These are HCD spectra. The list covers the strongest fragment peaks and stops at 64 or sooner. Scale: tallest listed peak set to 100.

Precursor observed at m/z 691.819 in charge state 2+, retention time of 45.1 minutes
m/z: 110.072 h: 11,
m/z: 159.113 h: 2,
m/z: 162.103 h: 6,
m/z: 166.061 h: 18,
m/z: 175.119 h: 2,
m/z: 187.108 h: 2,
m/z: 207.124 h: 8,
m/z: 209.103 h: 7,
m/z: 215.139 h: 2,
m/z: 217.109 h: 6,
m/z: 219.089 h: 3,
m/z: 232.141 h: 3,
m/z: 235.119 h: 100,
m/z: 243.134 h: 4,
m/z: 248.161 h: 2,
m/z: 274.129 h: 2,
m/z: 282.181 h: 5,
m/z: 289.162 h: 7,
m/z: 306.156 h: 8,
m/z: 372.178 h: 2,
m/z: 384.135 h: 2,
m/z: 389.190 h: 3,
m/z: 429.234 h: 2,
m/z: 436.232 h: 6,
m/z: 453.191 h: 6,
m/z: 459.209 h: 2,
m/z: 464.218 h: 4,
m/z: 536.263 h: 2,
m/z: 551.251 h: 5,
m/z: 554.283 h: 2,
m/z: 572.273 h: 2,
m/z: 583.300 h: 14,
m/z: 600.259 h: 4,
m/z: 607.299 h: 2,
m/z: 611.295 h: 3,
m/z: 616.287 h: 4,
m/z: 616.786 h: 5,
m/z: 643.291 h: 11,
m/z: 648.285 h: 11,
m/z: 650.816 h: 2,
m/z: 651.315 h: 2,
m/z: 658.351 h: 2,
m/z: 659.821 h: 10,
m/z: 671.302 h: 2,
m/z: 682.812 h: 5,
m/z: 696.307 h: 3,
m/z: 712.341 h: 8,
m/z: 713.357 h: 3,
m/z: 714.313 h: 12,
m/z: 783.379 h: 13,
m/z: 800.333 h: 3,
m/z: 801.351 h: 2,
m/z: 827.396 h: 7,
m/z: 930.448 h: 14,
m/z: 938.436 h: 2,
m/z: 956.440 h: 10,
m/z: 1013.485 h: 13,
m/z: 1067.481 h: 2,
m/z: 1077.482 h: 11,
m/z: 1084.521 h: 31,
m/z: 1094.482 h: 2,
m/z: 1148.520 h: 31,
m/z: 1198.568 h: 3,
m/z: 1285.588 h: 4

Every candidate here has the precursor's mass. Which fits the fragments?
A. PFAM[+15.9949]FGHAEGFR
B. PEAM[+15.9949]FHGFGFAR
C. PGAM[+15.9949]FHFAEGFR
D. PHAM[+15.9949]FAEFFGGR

Option D: PHAM[+15.9949]FAEFFGGR.

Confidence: confident, 99%
Peak annotations:
  110.072 imm H
  175.119 y1
  207.124 a2
  209.103 int(HA)
  217.109 b2-H2O
  232.141 y2
  235.119 b2
  289.162 y3
  306.156 b3
  389.190 b4-CH4SO
  436.232 y4
  453.191 b4
  536.263 b5-CH4SO
  583.300 y5
  600.259 b5
  607.299 b6-CH4SO
  611.295 y11-CH4SO++
  643.291 y11++
  659.821 precursor-CH4SO++
  671.302 b6
  682.812 precursor-H2O++
  712.341 y6
  783.379 y7
  800.333 b7
  930.448 y8
  1013.485 y9-CH4SO
  1077.482 y9
  1084.521 y10-CH4SO
  1094.482 b9
  1148.520 y10
  1285.588 y11